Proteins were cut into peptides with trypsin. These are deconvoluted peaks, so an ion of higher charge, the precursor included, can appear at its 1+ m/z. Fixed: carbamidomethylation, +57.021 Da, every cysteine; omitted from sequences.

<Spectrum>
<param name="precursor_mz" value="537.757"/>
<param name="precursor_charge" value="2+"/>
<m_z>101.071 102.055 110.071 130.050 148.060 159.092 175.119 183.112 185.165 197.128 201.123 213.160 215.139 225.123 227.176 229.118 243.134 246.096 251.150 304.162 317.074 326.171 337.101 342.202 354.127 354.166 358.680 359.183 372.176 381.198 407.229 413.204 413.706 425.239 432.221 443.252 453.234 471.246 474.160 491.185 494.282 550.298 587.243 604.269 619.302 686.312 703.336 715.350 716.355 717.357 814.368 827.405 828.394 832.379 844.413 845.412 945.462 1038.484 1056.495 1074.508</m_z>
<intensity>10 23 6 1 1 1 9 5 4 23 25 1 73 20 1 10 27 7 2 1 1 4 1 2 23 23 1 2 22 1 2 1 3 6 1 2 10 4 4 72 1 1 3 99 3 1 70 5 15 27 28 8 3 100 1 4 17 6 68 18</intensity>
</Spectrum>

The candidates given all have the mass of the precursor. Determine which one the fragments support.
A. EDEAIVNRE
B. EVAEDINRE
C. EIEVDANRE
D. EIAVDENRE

C (EIEVDANRE).

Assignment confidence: 99%
Matched peaks: a1 = 102.06, y1-H2O = 130.05, y1 = 148.06, internal-EV-CO = 201.12, a2 = 215.14, b2-H2O = 225.12, internal-EV = 229.12, b2 = 243.13, y2 = 304.16, internal-IEV = 342.20, b3-H2O = 354.17, b3 = 372.18, a4 = 443.25, b4-H2O = 453.23, b4 = 471.25, y5-NH3 = 587.24, y5 = 604.27, y6-NH3 = 686.31, y6 = 703.34, y7-H2O = 814.37, y7 = 832.38, y8 = 945.46, prec = 1074.51